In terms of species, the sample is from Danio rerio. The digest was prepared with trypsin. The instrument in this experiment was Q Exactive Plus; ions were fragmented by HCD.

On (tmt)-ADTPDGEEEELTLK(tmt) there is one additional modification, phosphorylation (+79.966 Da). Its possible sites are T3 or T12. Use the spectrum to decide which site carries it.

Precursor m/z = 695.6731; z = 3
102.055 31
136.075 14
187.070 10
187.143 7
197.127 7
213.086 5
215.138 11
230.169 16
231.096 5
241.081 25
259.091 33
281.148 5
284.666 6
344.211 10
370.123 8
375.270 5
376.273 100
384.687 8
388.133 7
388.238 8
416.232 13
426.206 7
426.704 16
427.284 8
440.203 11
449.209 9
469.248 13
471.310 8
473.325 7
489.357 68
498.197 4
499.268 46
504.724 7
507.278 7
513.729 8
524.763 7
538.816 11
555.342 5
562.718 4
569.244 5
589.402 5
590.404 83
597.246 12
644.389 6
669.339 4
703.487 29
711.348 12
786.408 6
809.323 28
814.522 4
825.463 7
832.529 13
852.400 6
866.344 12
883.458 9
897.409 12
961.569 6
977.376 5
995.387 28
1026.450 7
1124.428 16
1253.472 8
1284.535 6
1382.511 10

It sits on T3: (tmt)-ADT(ph)PDGEEEELTLK(tmt). There is a fit between y3 at 590.404, y4 at 703.487 and b7 at 995.387 and T3, and none between y3 at 590.404, y4 at 703.487 and b7 at 995.387 and T12.

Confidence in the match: 99%
Explained peaks: {"102.055": "E immonium", "187.070": "int GE", "187.143": "int LT-CO", "197.127": "int LT-H2O", "213.086": "int PD", "215.138": "int LT", "230.169": "tag ion", "231.096": "int EE-CO", "241.081": "int EE-H2O", "259.091": "int EE", "370.123": "int EEE-H2O", "376.273": "y1", "388.133": "int EEE", "388.238": "a2", "416.232": "b2", "489.357": "y2", "499.268": "b3-H3PO4", "569.244": "a3", "590.404": "y3", "597.246": "b3", "703.487": "y4", "711.348": "b5-H3PO4", "809.323": "b5", "814.522": "y5-H2O", "832.529": "y5", "866.344": "b6", "897.409": "b7-H3PO4", "961.569": "y6", "977.376": "b7-H2O", "995.387": "b7", "1026.450": "b8-H3PO4", "1124.428": "b8", "1253.472": "b9", "1284.535": "b10-H3PO4", "1382.511": "b10"}